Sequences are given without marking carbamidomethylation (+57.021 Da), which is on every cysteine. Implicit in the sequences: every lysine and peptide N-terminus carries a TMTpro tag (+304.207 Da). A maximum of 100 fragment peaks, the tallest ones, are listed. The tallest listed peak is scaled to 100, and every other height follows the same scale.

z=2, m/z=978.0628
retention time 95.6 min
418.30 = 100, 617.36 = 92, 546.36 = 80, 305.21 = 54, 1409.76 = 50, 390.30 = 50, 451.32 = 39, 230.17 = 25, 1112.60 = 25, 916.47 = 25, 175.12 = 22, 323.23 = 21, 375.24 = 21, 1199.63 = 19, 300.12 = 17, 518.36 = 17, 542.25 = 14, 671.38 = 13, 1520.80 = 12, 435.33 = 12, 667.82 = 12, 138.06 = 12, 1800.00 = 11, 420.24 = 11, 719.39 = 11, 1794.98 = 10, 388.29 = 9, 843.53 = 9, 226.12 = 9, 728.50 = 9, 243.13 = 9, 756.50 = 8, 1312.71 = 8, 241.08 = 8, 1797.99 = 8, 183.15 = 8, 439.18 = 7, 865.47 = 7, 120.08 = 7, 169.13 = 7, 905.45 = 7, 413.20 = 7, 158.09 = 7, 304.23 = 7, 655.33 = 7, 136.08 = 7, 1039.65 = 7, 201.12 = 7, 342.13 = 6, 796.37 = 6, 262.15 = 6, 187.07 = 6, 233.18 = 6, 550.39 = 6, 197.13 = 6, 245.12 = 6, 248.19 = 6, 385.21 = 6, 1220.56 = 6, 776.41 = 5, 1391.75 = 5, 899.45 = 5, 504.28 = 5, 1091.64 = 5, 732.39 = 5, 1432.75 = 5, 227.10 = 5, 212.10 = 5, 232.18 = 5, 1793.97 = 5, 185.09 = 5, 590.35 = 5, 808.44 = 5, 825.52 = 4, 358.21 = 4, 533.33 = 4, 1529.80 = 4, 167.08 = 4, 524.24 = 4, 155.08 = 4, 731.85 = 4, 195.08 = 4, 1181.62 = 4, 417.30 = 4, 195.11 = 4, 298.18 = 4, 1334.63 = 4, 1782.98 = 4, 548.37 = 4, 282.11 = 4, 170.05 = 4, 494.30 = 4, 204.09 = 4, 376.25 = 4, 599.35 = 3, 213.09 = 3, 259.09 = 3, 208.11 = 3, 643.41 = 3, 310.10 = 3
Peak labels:
418.30,b(1)
617.36,y(5)
546.36,b(2)
305.21,whole tag
1409.76,y(13)
390.30,a(1)
1112.60,y(10)
916.47,y(8)
175.12,y(1)
375.24,y(3)
1199.63,y(11)
300.12,int PSD
518.36,a(2)
542.25,int PSDIE
1520.80,y(14)-NH3
843.53,b(5)
226.12,int QP
728.50,a(4)
243.13,int IE
756.50,b(4)
1312.71,y(12)
169.13,int PV-CO
413.20,int PSDI
158.09,y(1)-NH3
655.33,int PSDIEI
1039.65,b(7)
201.12,int LS
262.15,y(2)
197.13,int PV
245.12,y(2)-NH3
1391.75,y(13)-H2O
899.45,y(8)-NH3
504.28,y(4)
732.39,y(6)
185.09,int SP
825.52,b(5)-H2O
358.21,y(3)-NH3
167.08,int SP-H2O
1181.62,y(11)-H2O
298.18,int PLS
282.11,int PSD-H2O
494.30,int PLSPV
599.35,y(5)-H2O
643.41,b(3)
Candidate: LQPLSPVPSDIEISR, probability 99%
Formula: C81[13C]7H148N20[15N]2O27
Calculated mass: 1954.1060 Da
Protein match: Monofunctional C1-tetrahydrofolate synthase, mitochondrial (Mthfd1l, Q3V3R1)
Protein's organism: Mus musculus
Observed mass: 1954.111 Da
Residues the ladder does not order: P6-V7, P8-S9

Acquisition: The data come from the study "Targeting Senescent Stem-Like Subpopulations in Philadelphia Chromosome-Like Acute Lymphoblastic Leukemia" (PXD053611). The sample comes from Mus musculus. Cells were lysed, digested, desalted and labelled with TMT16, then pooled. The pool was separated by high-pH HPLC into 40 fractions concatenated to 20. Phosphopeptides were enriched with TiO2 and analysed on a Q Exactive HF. Experimental condition: run type: fraction series; material: leukemia cells from xenograft; health: CRLF2-rearranged Ph-like B-cell acute lymphoblastic leukemia; treatment: ruxolitinib in vivo; extract: TiO2 phosphopeptide enrichment; mixed channels: ruxolitinib 0, 3, 7, 28, 56 days in two xenograft models; fraction: 17. Protease used: trypsin. The instrument in this experiment was Q Exactive HF; ions were fragmented by HCD.